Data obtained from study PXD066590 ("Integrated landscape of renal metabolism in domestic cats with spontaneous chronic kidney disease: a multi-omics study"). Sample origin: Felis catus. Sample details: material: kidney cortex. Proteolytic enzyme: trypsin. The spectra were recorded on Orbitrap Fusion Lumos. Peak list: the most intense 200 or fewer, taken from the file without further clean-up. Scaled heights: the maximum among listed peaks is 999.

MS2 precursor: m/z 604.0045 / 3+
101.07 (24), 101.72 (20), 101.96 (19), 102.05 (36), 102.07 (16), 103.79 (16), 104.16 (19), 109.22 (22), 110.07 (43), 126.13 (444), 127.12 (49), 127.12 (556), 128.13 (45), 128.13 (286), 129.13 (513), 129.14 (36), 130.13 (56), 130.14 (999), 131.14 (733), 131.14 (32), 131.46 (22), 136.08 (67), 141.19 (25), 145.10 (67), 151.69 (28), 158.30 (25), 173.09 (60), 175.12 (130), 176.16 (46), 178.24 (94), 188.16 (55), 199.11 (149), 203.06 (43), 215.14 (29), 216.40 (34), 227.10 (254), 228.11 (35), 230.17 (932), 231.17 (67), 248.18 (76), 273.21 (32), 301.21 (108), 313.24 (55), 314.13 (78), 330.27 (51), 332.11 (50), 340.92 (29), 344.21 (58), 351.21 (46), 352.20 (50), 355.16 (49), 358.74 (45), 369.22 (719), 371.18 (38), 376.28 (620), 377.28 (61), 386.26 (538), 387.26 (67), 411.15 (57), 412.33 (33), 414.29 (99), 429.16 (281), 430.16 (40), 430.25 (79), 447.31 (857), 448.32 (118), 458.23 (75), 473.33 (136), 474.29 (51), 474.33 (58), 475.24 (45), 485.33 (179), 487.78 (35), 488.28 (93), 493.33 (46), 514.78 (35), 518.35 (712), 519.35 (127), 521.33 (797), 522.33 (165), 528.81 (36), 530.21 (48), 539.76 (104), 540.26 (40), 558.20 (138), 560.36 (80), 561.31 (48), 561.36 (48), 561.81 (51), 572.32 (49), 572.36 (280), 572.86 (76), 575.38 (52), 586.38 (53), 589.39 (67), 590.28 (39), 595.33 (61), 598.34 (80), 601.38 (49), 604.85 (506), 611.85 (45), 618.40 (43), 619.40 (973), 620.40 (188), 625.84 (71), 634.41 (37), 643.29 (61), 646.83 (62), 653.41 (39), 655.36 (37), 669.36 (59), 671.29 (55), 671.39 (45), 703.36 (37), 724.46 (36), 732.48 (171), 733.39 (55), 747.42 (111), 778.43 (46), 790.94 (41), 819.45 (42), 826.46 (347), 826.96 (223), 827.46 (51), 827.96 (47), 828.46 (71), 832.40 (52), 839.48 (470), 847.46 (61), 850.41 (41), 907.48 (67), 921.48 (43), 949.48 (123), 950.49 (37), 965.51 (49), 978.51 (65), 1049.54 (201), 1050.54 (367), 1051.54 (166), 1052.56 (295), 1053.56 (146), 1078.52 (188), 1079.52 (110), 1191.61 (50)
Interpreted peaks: 102.05 Imm-E; 126.13 reporter ion; 127.12 reporter ion; 127.12 reporter ion; 128.13 reporter ion; 128.13 reporter ion; 129.13 reporter ion; 129.14 reporter ion; 130.13 reporter ion; 130.14 reporter ion; 131.14 reporter ion; 131.14 reporter ion; 136.08 Imm-Y; 230.17 tag ion; 231.17 tag ion M+1; 314.13 PES internal; 332.11 ESD internal; 376.28 y1; 377.28 y1 M+1; 429.16 PESD internal; 430.16 PESD internal M+1; 447.31 y2; 448.32 y2 M+1; 475.24 b6 2+; 493.33 a2; 518.35 y3; 519.35 y3 M+1; 521.33 b2; 522.33 b2 M+1; 539.76 b7 2+; 540.26 b7 2+ M+1; 558.20 PESDE internal; 601.38 y4-H2O; 619.40 y4; 620.40 y4 M+1; 646.83 b9 2+; 671.29 PESDEL internal; 671.39 K[TMT6plex]PES internal; 732.48 y5; 747.42 b4; 949.48 b6; 950.49 b6 M+1; 1078.52 b7; 1079.52 b7 M+1; 1191.61 b8
Top candidate: YK[TMT6plex]PESDELTAAK[TMT6plex] (confidence 0.99)
Formula: C75[13C]8H134N16[15N]2O26 | Calculated mass: 1808.9926 Da | Mass error: -0.5 ppm | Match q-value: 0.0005 | Protein: Protein disulfide-isomerase (P4HB, A0ABI7YP54) | Taxon: Felis catus | Order not shown by the fragments: Y1-K2, P3-E4, S5-D6